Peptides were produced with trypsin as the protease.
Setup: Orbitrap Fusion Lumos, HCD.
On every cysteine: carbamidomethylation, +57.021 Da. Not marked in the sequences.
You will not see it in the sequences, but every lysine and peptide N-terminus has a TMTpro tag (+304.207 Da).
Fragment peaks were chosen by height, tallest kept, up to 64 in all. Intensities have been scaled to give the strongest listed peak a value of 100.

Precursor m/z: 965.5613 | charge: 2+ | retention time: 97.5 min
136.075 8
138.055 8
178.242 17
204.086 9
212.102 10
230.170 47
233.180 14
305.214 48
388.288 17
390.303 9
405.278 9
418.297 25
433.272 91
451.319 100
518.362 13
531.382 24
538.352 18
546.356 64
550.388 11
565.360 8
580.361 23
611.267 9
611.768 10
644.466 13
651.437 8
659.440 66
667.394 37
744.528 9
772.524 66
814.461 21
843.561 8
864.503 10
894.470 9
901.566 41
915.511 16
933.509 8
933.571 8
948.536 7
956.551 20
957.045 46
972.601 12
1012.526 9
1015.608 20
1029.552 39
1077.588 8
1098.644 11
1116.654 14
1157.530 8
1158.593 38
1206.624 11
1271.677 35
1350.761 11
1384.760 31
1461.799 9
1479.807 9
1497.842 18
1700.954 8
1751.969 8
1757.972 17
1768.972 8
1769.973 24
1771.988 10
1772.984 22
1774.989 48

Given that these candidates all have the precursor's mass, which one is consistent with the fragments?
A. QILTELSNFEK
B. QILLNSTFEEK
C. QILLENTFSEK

Answer: C

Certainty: 0.99
Fragment matches: 451.319 is y_1, 433.272 is b_1, 659.440 is b_3, 772.524 is b_4, 546.356 is b_2, 305.214 is intact tag, 957.045 is precursor-17(2+), 901.566 is b_5, 1029.552 is y_6, 1158.593 is y_7, 667.394 is y_3, 1271.677 is y_8, 1384.760 is y_9, 580.361 is y_2, 814.461 is y_4, 1015.608 is b_6, 956.551 is precursor-18(2+), 1497.842 is y_10, 915.511 is y_5, 1116.654 is b_7, 518.362 is a_2, 1350.761 is b_9, 1098.644 is b_7-18, 1479.807 is b_10, 744.528 is a_4, 405.278 is a_1, 1461.799 is b_10-18, 1012.526 is y_6-17